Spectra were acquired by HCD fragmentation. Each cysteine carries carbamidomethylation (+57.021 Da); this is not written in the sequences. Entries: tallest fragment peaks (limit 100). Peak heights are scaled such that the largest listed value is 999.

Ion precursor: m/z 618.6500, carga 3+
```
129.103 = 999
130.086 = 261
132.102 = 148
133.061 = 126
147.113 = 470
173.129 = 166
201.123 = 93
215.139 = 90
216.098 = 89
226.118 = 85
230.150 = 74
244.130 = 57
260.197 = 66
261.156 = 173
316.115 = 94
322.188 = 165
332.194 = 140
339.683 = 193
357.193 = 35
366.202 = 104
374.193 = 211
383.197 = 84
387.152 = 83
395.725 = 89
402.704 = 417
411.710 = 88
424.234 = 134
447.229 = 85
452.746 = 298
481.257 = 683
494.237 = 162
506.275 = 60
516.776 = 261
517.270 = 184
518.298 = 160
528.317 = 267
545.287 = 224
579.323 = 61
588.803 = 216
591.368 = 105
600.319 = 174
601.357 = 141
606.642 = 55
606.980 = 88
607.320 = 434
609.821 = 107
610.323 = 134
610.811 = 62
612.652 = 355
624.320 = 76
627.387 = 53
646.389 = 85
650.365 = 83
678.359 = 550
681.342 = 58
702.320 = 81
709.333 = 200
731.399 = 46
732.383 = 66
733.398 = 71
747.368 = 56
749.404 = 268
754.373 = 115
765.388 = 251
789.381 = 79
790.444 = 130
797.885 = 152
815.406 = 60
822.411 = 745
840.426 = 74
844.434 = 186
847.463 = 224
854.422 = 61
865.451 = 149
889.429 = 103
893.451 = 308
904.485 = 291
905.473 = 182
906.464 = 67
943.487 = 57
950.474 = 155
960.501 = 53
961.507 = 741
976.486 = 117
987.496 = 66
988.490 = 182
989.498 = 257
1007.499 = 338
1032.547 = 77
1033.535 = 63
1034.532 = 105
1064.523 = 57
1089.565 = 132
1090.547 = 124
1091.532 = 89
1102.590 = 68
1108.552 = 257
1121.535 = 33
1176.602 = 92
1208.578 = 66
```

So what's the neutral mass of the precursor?
1852.928 Da, obtained as 3 × (m/z − 1.00728).

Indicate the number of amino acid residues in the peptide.
It contains 20 residues.

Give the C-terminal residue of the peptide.
Residue: lysine (K).

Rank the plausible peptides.
RSYSLASGAGGGGSKGNSLK
Confidence: good

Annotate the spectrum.
147.113 y1; 260.197 y2; 518.298 y5; 646.389 y6; 790.444 y8; 395.725 y8^2; 847.463 y9; 424.234 y9^2; 904.485 y10; 452.746 y10^2; 961.507 y11; 481.257 y11^2; 1032.547 y12; 516.776 y12^2; 1089.565 y13; 545.287 y13^2; 1176.602 y14; 588.803 y14^2; 624.320 y15^2; 494.237 b4; 607.320 b5; 678.359 b6; 339.683 b6^2; 765.388 b7; 383.197 b7^2; 822.411 b8; 411.710 b8^2; 893.451 b9; 447.229 b9^2; 950.474 b10; 1007.499 b11; 1064.523 b12; 1121.535 b13; 1208.578 b14; 754.373 b17^2; 797.885 b18^2; 854.422 b19^2; 129.103 y1-H2O; 130.086 y1-NH3; 943.487 y11-H2O; 840.426 y19-H2O^2; 374.193 b7-H2O^2; 402.704 b8-H2O^2; 579.323 a5; 650.365 a6; 865.451 a9; 612.652 parent-H2O^3; 173.129 int SL-CO; 201.123 int SL; 216.098 int ASG